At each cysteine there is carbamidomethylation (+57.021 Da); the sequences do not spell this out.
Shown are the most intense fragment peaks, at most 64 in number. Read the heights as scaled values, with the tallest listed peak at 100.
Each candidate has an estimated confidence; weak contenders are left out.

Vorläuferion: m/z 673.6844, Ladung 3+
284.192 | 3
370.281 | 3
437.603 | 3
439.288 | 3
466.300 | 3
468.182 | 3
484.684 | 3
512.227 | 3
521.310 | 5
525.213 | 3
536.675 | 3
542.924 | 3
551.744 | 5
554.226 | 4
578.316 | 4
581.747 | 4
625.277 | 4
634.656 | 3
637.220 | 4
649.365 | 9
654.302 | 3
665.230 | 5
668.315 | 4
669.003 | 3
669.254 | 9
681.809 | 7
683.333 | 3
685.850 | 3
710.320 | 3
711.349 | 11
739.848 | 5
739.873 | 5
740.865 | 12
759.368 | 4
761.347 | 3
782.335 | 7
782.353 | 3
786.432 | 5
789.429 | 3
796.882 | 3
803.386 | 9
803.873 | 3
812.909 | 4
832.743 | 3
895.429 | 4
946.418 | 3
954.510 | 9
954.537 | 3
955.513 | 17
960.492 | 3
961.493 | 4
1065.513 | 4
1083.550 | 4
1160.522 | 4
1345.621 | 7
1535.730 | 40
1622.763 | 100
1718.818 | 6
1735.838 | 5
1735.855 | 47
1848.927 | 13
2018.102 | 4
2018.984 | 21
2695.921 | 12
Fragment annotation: no assignments
Candidate: not identified
Neutral mass: 2018.031 Da

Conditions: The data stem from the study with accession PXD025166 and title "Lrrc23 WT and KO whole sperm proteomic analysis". Species: Mus musculus. The sample: material: sperm; genotype: wild type; extract: urea lysate, trypsin digest. The proteins were cleaved with trypsin. Data were collected on timsTOF Pro.